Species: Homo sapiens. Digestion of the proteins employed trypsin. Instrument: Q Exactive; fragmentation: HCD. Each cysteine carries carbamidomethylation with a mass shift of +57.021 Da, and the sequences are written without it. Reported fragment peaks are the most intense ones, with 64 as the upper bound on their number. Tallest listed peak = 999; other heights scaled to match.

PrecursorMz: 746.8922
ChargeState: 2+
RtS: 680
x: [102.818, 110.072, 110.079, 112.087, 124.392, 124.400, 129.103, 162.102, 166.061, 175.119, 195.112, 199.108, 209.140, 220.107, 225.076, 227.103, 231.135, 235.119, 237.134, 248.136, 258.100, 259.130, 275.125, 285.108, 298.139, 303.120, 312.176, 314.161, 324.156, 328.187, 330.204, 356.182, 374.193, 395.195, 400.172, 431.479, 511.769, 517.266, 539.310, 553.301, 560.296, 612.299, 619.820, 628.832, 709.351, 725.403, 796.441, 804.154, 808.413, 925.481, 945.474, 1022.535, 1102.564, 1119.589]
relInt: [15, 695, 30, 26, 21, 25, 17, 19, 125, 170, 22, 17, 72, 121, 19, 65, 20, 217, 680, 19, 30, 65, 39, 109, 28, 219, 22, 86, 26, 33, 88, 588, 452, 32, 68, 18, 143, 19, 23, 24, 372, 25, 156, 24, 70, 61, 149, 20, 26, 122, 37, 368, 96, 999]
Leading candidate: VHHPPEASVQVHR [secure]
Mods: none | Chemical formula: C65H101N23O18 | Precursor mass error: +0.2 ppm | Explained intensity: 81% | Backbone bonds with an ion: 9 of 12 | Source protein: Latent-transforming growth factor beta-binding protein 3 (LTBP3, Q9NS15) | Residues: 232-244 | Organism: Homo sapiens | Neutral mass: 1491.770 Da
Peak identities: 1119.589: y10, 110.072: Imm-H, 237.134: b2, 356.182: b3-H2O, 374.193: b3, 560.296: y10++, 1022.535: y9, 235.119: internal-HP, 175.119: y1, 619.820: y11-H2O++, 796.441: y7, 511.769: y9++, 925.481: y8, 1102.564: y10-NH3, 209.140: a2, 227.103: internal-PE, 725.403: y6, 275.125: internal-HH, 395.195: internal-PPEA, 298.139: internal-PEA, 324.156: internal-PPE, 112.087: Imm-R-NH3, 612.299: internal-PEASVQ, 628.832: y11++, 539.310: y4, 195.112: internal-PP, 312.176: y2, 199.108: internal-PE-CO